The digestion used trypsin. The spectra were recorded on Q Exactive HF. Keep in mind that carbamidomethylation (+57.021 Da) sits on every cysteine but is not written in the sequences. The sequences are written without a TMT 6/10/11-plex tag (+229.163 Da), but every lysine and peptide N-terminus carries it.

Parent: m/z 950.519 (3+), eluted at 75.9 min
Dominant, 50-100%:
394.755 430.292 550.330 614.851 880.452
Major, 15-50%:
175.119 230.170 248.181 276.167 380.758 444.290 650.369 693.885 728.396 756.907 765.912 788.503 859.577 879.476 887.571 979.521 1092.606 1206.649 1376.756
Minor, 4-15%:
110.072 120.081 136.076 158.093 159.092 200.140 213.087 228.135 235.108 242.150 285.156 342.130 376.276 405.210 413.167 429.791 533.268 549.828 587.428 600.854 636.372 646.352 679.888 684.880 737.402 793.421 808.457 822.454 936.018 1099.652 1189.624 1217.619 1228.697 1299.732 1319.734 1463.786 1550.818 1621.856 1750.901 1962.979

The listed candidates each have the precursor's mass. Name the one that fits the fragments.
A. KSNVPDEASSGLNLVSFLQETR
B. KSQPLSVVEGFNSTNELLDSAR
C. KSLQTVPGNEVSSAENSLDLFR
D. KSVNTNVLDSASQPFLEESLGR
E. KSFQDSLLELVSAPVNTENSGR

Candidate A.

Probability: 99%
Marked peaks: 550.330 = b(6)++; 394.755 = b(3)++; 880.452 = y(7); 614.851 = b(7)++; 979.521 = y(8); 444.290 = b(4)++; 230.170 = intact tag; 765.912 = b(11)++; 887.571 = b(4); 788.503 = b(3); 1206.649 = y(10); 276.167 = y(2); 650.369 = b(8)++; 879.476 = b(13)++; 175.119 = y(1); 859.577 = a(4); 1092.606 = y(9); 756.907 = b(11)-H2O++; 693.885 = b(9)++; 1376.756 = y(12); 728.396 = b(10)-H2O++; 793.421 = y(6); 1550.818 = y(14); 822.454 = b(12)++; 1463.786 = y(13); 684.880 = b(9)-H2O++; 120.081 = immonium F; 228.135 = internal LN; 213.087 = internal PD; 342.130 = internal PDE; 646.352 = y(5); 1962.979 = y(18); 533.268 = y(4); 737.402 = b(10)++; 587.428 = b(1); 1099.652 = b(6); 1621.856 = y(15); 936.018 = b(14)++; 200.140 = internal LN-CO; 413.167 = internal PDEA; 1750.901 = y(16); 1299.732 = b(8); 158.093 = y(1)-NH3; 1228.697 = b(7); 1319.734 = y(11); 405.210 = y(3); 242.150 = internal LQ; 1189.624 = y(10)-NH3; 285.156 = internal GLN; 235.108 = internal SF